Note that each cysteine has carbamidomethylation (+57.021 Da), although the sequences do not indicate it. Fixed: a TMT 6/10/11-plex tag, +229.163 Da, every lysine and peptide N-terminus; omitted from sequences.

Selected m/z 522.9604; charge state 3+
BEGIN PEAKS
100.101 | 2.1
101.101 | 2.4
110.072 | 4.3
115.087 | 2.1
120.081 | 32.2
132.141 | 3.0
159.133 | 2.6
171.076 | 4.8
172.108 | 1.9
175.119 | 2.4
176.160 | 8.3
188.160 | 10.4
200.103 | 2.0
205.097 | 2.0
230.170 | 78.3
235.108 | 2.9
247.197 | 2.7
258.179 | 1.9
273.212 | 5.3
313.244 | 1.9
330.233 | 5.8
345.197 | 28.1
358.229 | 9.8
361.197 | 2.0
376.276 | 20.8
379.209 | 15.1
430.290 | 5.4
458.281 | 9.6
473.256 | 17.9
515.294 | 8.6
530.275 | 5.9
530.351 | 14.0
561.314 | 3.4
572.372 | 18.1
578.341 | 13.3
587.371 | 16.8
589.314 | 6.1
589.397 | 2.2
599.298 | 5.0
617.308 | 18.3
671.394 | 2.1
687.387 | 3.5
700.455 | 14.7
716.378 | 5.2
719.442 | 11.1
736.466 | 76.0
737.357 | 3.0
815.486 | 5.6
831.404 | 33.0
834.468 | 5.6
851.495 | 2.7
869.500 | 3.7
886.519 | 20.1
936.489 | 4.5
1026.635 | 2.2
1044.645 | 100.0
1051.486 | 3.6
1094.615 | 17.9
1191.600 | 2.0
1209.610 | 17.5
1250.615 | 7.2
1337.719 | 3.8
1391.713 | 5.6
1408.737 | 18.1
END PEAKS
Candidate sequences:
- QDGSVDFGRK (99%)
Calculated monoisotopic mass: 1565.8567 Da | Error: +1.7 ppm | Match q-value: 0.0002 | Protein: Fibrinogen beta chain (FGB, P02675) | Location: 286-295 | Species: Homo sapiens
Fragment annotation: {"Imm-F": 120.081, "cleaved tag": 230.170, "y2-NH3++": 258.179, "a1": 330.233, "b1": 358.229, "internal FGR": 361.197, "y1": 376.276, "b2": 473.256, "b3": 530.275, "y3-NH3": 572.372, "a4": 589.314, "y3": 589.397, "b4-H2O": 599.298, "b4": 617.308, "b5": 716.378, "y4-NH3": 719.442, "y4": 736.466, "b6": 831.404, "y5-NH3": 834.468, "y5": 851.495, "y8": 1094.615, "b9": 1191.600}

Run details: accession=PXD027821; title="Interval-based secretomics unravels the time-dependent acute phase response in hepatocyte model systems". Sample origin: Homo sapiens. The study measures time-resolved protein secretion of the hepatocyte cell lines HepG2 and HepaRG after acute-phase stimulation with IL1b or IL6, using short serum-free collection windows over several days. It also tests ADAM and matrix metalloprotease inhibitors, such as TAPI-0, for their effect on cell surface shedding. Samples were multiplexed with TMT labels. Conditions of this sample: material: secretome (cell culture supernatant). The proteins were cleaved with trypsin. The mass spectrometer used for acquisition was Q Exactive.